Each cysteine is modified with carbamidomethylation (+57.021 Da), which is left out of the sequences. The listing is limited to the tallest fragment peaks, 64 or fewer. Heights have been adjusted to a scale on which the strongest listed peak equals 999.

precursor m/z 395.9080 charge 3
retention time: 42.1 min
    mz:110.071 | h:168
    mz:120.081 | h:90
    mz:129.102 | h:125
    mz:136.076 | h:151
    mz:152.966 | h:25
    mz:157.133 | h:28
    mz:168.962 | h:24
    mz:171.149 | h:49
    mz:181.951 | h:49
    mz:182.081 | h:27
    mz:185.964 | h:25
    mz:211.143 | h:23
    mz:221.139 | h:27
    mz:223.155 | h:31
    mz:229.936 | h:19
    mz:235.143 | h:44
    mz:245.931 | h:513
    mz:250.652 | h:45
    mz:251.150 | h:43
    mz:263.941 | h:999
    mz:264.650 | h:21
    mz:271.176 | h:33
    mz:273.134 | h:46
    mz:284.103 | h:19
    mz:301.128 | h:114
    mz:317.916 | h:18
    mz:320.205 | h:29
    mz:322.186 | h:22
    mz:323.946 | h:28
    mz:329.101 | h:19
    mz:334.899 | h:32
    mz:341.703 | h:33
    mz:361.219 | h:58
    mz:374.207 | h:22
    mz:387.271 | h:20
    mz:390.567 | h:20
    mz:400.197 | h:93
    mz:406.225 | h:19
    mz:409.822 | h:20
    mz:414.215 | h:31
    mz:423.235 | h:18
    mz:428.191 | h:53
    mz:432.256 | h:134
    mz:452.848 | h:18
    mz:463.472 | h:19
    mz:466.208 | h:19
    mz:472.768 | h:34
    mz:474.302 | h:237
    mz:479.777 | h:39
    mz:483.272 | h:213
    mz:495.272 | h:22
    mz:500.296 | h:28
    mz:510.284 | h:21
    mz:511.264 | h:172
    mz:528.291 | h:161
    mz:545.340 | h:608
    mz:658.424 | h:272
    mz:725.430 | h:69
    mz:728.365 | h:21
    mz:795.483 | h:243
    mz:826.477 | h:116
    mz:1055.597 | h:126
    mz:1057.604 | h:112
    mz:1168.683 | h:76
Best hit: KVYHLASVRL
Estimated confidence: 99%
PTMs: none
Formula: C55H92N16O13
Monoisotopic mass: 1184.7030 Da
Explained intensity: 41%
Bonds covered: 7 of 9
Protein match: Retinoblastoma-like protein 1 (RBL1, P28749)
Observed mass: 1184.702 Da
Order taken from the database: V8-L10
Assignments:
  387.271 y3
  474.302 y4
  545.340 y5
  658.424 y6
  795.483 y7
  479.777 y8++
  1057.604 y9
  528.291 b4
  264.650 b4++
  271.176 y2-NH3
  211.143 b2-NH3
  374.207 b3-NH3
  510.284 b4-H2O
  511.264 b4-NH3
  500.296 a4
  322.186 int. HLA
  400.197 int. VYH
  414.215 int. YHL
  110.071 immonium H
  136.076 immonium Y

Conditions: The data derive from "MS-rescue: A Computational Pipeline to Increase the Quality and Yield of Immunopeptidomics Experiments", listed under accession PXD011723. Organism(s): Homo sapiens. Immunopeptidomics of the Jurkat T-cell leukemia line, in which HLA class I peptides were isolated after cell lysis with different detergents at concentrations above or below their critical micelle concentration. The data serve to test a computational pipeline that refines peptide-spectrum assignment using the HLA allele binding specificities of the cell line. Keep in mind that nobody digested this sample with a protease before measuring it. Data acquired on Orbitrap Fusion Lumos.